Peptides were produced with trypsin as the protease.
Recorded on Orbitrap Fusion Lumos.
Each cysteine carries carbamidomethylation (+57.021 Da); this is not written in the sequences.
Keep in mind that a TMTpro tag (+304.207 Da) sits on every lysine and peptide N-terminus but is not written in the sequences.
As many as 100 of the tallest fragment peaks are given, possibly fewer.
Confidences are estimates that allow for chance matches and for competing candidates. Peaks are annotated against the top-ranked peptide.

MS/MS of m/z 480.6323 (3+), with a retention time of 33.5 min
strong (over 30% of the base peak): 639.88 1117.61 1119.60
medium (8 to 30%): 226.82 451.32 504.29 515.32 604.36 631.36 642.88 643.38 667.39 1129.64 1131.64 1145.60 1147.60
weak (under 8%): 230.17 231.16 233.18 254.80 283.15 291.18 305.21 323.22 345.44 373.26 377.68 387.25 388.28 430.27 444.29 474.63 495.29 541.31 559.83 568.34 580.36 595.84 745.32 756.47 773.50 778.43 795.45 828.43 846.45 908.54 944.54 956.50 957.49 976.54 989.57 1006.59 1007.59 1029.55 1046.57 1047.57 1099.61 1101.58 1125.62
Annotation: y1 451.32, y2 580.36, y3 667.39, y4 795.45, y5 908.54, b1^2 231.16, b3^2 323.22, b4 773.50, b4^2 387.25, b6 989.57, b6^2 495.29, y4-NH3 778.43, b2-NH3 515.32, b4-NH3 756.47, p-H2O^3 474.63, cleaved tag 305.21
Peptide: RAIQSEK
Reliability: good
Error: -0.2 ppm
Explained intensity: 16%
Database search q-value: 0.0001
Measured neutral mass: 1438.875 Da
Order not fixed by the main ion series: none